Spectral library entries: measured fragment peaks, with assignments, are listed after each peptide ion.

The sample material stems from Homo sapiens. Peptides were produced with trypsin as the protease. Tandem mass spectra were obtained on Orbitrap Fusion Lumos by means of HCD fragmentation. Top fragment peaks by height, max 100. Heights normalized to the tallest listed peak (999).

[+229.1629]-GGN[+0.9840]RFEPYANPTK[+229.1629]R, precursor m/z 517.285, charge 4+
(110.071,104), (120.081,225) F immonium, (136.076,89) Y immonium, (173.128,55), (175.119,228) y1, (178.327,148)
(230.170,330) cleaved tag, (233.128,93) int PY-CO, (248.181,57), (261.123,48) int PY, (278.158,35), (294.177,63)
(308.174,202) b4²⁺, (338.187,45), (357.229,78) y4-NH3²⁺, (365.742,103) y4²⁺, (367.712,41), (376.276,169)
(381.709,49) b5²⁺, (387.256,39), (392.564,47) y8³⁺, (414.251,51) y5-NH3²⁺, (432.232,265), (445.261,50)
(446.229,549) b6²⁺, (451.263,140), (458.280,121) y6²⁺, (459.240,262) b3, (460.595,48), (472.346,46)
(475.344,103), (476.267,73), (494.272,36), (494.757,90) b7²⁺, (501.289,41), (506.279,116)
(506.529,180), (509.299,57), (512.783,90) precursor-H2O⁴⁺, (513.033,137) precursor-NH3⁴⁺, (513.302,90), (515.350,91) y2-NH3
(525.970,35), (531.292,40), (534.302,49), (536.633,225) y11³⁺, (539.813,156) y7²⁺, (562.290,107)
(566.328,39), (570.319,73), (573.397,35), (576.287,231) b8²⁺, (576.390,180), (579.827,40) y8-NH3²⁺
(586.340,70), (588.339,999) y8²⁺, (597.809,106), (598.313,373) b4-NH3, (607.859,109), (611.806,222) b9²⁺
(612.821,44), (612.992,49), (613.325,100), (616.396,52) y3-NH3, (620.320,78), (621.857,233)
(622.004,55), (623.329,37), (631.337,160) b13³⁺, (631.665,204) b13³⁺ 13C, (636.672,61), (637.002,464)
(637.336,706), (643.855,111) y9-H2O²⁺, (646.322,57), (647.001,50), (652.862,133) y9²⁺, (654.831,50)
(668.827,319) b10²⁺, (670.445,37), (675.408,45), (676.388,90), (689.471,46), (690.386,125)
(697.405,48), (697.896,65), (698.403,70), (713.449,137) y4-NH3, (717.384,62) y10-H2O²⁺, (726.391,147) y10²⁺
(730.474,58) y4, (745.382,159) b5-NH3, (846.432,42), (868.437,35), (874.424,130) b6-NH3, (876.442,65)
(877.945,76), (891.445,39) b6, (1018.547,52), (1019.549,78)
Probability correct: 0.95